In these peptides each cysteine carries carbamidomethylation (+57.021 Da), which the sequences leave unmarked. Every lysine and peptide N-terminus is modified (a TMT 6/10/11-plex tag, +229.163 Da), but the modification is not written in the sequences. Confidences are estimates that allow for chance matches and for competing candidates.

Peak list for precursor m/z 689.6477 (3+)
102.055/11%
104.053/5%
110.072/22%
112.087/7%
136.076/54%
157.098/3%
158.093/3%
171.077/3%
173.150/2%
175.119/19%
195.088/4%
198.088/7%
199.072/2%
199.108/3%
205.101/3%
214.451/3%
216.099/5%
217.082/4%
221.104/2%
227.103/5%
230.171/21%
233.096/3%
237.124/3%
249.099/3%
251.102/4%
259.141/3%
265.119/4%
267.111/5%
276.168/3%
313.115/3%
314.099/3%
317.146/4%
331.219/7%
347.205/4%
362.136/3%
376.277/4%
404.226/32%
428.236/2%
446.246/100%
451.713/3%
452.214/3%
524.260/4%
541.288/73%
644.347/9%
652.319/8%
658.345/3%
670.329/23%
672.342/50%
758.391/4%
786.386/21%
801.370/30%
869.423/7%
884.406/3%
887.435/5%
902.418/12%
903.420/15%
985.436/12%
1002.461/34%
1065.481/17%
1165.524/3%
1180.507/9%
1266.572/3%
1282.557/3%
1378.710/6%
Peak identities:
102.055,immonium E
104.053,immonium M
110.072,immonium H
112.087,immonium R-NH3
136.076,immonium Y
158.093,y(1)-NH3
175.119,y(1)
195.088,internal HG
198.088,internal NT-H2O
199.072,internal TD-H2O
199.108,internal PE-CO
205.101,internal TM-CO
216.099,internal NT
217.082,internal TD
227.103,internal PE
230.171,whole tag
233.096,internal TM
237.124,internal YT-CO
249.099,internal EH-H2O
259.141,y(2)-NH3
265.119,internal YT
267.111,internal EH
276.168,y(2)
331.219,b(1)
347.205,y(3)
362.136,internal TME
404.226,y(4)
428.236,b(2)-H2O
446.246,b(2)
451.713,y(8)++
524.260,y(5)-NH3
541.288,y(5)
644.347,a(4)
652.319,y(6)-H2O
670.329,y(6)
672.342,b(4)
758.391,a(5)
786.386,b(5)
801.370,y(7)
869.423,b(6)-H2O
884.406,y(8)-H2O
887.435,b(6)
902.418,y(8)
985.436,b(7)-NH3
1002.461,b(7)
1065.481,y(9)
1165.524,b(8)
1180.507,y(10)
1266.572,b(9)
Match: TDPENTDYTMEHGATR [99%]
Modified residues: only the fixed ones
Formula: C82[13C]4H132N23[15N]O33S
Calculated mass: 2065.9214 Da
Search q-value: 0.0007
Protein match: Splicing factor YJU2 (YJU2, Q9BW85)
Position in protein: 91-106
Taxon: Homo sapiens
Observed mass: 2065.921 Da

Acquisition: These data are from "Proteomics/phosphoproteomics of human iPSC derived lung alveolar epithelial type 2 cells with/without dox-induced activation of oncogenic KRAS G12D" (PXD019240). Source organism: Homo sapiens. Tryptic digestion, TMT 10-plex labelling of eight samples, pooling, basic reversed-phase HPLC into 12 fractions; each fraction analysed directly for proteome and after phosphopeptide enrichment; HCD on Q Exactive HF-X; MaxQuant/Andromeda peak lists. Experimental condition: strain: iPSC line with NKX2-1 GFP and SFTPC tdTomato reporters; material: iPSC-derived alveolar epithelial type 2 cells; genotype: doxycycline-inducible KRAS G12D in AAVS1; extract: whole proteome; tmt mix: doxycycline vs vehicle. Proteins were digested with trypsin. Data were collected on Q Exactive HF-X. The peak lists were processed by MaxQuant, which moves fragments of known charge to their 1+ m/z.